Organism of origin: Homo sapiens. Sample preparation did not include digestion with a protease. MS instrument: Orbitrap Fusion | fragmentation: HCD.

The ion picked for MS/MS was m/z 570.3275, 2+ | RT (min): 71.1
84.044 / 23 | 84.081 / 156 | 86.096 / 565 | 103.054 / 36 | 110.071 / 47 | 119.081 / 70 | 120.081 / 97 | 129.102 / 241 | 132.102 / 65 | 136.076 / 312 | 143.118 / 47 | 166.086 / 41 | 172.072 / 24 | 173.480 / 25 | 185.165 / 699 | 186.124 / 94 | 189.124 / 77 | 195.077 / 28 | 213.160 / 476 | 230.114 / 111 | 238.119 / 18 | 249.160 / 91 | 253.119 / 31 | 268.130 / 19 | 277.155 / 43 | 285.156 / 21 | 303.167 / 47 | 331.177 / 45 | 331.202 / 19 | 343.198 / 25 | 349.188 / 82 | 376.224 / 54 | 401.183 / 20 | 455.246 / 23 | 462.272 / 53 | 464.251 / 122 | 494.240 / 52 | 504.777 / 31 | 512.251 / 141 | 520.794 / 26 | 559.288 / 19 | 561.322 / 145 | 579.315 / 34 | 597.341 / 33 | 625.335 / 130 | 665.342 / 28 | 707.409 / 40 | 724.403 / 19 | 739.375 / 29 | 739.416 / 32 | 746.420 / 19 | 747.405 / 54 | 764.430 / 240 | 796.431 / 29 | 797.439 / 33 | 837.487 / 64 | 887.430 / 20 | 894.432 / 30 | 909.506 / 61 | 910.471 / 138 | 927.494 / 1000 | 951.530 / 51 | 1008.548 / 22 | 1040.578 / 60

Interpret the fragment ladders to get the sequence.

Precursor at m/z 570.3275 and 2+, hence neutral mass 1138.640 Da.

For the y series, read from the C-terminus and start from water plus a proton (19.018):
y1 132.102: +113.084 = L/I
y2 189.124: +57.022 = G
y3 303.167: +114.043 = N
y5 579.315: +276.148 = a gap that may be L/I + Y (this step gives no order)
y6 707.409: +128.094 = K
y7 764.430: +57.021 = G
y8 927.494: +163.064 = Y
y9 1040.578: +113.084 = L/I
Intact peptide (MH+) less the final y ion: 99.07 = V

The b-ion series, read from the N-terminus, with a start of 1.007 (one proton):
b2 213.160: +212.153 = a gap that may be L/I + V (this step gives no order)
b3 376.224: +163.064 = Y
b(n) 724.403: +348.179 = residues not identified by this step
b(n) 837.487: +113.084 = L/I
b(n) 951.530: +114.043 = N
b(n) 1008.548: +57.018 = G
Taking water and the last b ion from MH+ leaves 113.09 = L/I

Given the precursor mass, the b ion at 724.403 and the y ion at 579.315 break bonds that are 163.06 apart: Y

Calculated mass 1138.639 Da; matched peptide VLYGKYLNGL. The steps do not tell L from I, so the letters chosen there are not shown by the ladders.

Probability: 0.99
Labelled peaks: 132.102 -> y1 | 189.124 -> y2 | 303.167 -> y3 | 579.315 -> y5 | 707.409 -> y6 | 764.430 -> y7 | 927.494 -> y8 | 464.251 -> y8++ | 1040.578 -> y9 | 520.794 -> y9++ | 213.160 -> b2 | 376.224 -> b3 | 724.403 -> b6 | 837.487 -> b7 | 951.530 -> b8 | 1008.548 -> b9 | 504.777 -> b9++ | 285.156 -> y3-H2O | 747.405 -> y7-NH3 | 910.471 -> y8-NH3 | 185.165 -> a2 | 561.322 -> prec-H2O++ | 172.072 -> internal NG | 186.124 -> internal GK | 249.160 -> internal LY-CO | 277.155 -> internal LY | 349.188 -> internal YGK | 462.272 -> internal LYGK | 512.251 -> internal YGKY | 84.081 -> immonium K-NH3 | 86.096 -> immonium L/I | 136.076 -> immonium Y